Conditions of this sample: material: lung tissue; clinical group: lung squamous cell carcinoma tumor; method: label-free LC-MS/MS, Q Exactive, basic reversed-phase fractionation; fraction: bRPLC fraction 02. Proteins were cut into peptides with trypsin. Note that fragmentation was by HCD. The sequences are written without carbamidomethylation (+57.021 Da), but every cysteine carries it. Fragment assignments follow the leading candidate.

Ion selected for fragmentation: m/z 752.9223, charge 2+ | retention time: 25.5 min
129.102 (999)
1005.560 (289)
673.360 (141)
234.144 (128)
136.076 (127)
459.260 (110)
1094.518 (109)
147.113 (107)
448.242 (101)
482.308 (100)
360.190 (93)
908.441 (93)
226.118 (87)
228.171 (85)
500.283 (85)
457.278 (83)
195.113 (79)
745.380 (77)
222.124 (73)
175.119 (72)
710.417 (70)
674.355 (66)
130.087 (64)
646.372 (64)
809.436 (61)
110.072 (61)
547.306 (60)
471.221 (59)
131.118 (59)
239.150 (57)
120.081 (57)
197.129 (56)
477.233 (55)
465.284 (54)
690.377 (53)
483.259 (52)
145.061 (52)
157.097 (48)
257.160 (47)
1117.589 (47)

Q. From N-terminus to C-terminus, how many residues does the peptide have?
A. Peptide length = 13 residues.

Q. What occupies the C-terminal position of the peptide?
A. Lysine, K.

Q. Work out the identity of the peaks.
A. y1 at 147.113, y2 at 234.144, y4 at 448.242, y5 at 547.306, y6 at 646.372, y7 at 809.436, y9 at 1005.560, b1 at 145.061, b4 at 500.283, y1-H2O at 129.102, y1-NH3 at 130.087, b2-H2O at 226.118, b4-NH3 at 483.259, int PVY at 360.190, int PVYV at 459.260, int YVVD at 477.233, immonium Y at 136.076

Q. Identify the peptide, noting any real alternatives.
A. [+43.0058]-TVKQPVYVVDVSK (confidence 0.99)

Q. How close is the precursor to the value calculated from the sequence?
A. By calculation the m/z is 752.9221, which means an error of +0.2 ppm.

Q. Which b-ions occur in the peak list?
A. b1 and b4.

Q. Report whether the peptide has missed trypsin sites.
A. The count is 1, after K3.

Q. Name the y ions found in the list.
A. y1, y2, y4, y5, y6, y7 and y9.